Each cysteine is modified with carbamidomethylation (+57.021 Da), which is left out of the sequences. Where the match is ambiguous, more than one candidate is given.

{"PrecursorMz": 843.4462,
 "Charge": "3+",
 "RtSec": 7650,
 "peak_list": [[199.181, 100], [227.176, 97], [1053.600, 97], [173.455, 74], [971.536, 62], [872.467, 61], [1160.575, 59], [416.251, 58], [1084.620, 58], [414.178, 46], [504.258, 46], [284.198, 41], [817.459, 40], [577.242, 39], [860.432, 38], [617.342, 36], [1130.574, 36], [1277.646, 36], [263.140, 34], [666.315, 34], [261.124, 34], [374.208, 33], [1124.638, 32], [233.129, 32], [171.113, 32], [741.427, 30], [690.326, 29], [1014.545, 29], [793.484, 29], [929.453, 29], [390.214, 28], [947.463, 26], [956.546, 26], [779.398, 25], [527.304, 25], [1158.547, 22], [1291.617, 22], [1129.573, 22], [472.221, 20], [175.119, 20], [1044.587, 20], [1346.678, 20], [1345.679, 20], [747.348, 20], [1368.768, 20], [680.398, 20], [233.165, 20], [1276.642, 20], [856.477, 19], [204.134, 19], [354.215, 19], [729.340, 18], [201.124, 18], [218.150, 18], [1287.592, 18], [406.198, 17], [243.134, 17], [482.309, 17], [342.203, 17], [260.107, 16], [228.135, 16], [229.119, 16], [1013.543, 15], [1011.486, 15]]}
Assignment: EFHYIGLSVGGMLAPYLYELKK
Posterior probability: 98%
Competing matches: n/a
Mods: none
Chemical formula: C121H182N26O31S
Bond coverage: 13 of 21
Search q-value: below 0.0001
Source protein: Hydrolase, alpha/beta domain protein (HMPREF0397_0973, D5RCN8)
Location: 79-100
Stretches of unproven order: E1-H3, V9-G11, Y18-K22
Fragment annotation:
- y5, 680.398
- y6 +L, 793.484
- y7 +Y, 956.546
- y8 +P, 1053.600
- y8++, 527.304
- y9 +A, 1124.638
- y11 +ML, 1368.768
- b3 +EFH, 414.178
- b4 +Y, 577.242
- b5 +I, 690.326
- b6 +G, 747.348
- b7 +L, 860.432
- b8 +S, 947.463
- b11 +VGG, 1160.575
- b12 +M, 1291.617
- b6-H2O, 729.340
- b8-H2O, 929.453
- IGL internal, 284.198
- PYL internal, 374.208
- LYE internal, 406.198
- PYLYE internal, 666.315
- PYLYEL internal, 779.398
Likely also present: ILLDGENLSIINWGK [z=2] - y2 204.134, b2 227.176, y3 390.214, y4 504.258, y5 617.342, y7 817.459, y9 1044.587, y12 1345.679

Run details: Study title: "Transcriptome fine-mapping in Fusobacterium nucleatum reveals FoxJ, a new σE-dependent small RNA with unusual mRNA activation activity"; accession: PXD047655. organism=Fusobacterium nucleatum subsp. nucleatum ATCC 23726. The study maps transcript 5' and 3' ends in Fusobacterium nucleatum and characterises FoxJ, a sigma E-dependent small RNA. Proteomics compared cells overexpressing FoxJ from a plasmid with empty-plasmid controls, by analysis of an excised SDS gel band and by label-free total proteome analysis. Recorded for this sample: strain: ATCC 23726; material: cells; genome: NZ_CP028109.1. The protease used was trypsin. Run on Orbitrap Fusion, fragmented with HCD.